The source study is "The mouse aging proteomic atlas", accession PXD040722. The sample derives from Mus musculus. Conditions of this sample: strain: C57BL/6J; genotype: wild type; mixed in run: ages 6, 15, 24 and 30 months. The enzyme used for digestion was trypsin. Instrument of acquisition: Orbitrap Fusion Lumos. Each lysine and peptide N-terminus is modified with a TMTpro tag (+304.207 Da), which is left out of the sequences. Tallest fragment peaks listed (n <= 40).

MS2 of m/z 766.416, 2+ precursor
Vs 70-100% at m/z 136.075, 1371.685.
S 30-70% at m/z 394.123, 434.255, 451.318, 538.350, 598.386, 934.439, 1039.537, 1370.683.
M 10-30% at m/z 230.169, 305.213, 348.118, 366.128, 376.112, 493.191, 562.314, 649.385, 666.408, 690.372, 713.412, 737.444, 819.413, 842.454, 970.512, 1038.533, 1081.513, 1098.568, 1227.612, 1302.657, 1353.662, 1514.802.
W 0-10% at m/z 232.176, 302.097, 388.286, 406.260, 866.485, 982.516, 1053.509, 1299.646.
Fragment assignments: 451.318: y1 +K, 598.386: y2 +F, 713.412: y3 +D, 842.454: y4 +E, 970.512: y5 +Q, 1098.568: y6 +Q, 434.255: b1 +E, 562.314: b2 +Q, 690.372: b3 +Q, 819.413: b4 +E, 934.439: b5 +D, 1081.513: b6 +F, 406.260: a1, 1053.509: a6, 305.213: whole tag
Peptide: EQQEDFK (99%)
Elemental formula: C55[13C]14H108N12[15N]4O22
Bonds covered: 6 of 6
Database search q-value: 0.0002
From protein: Myosin light chain 1/3, skeletal muscle isoform (Myl1, P05977)
Taxon: Mus musculus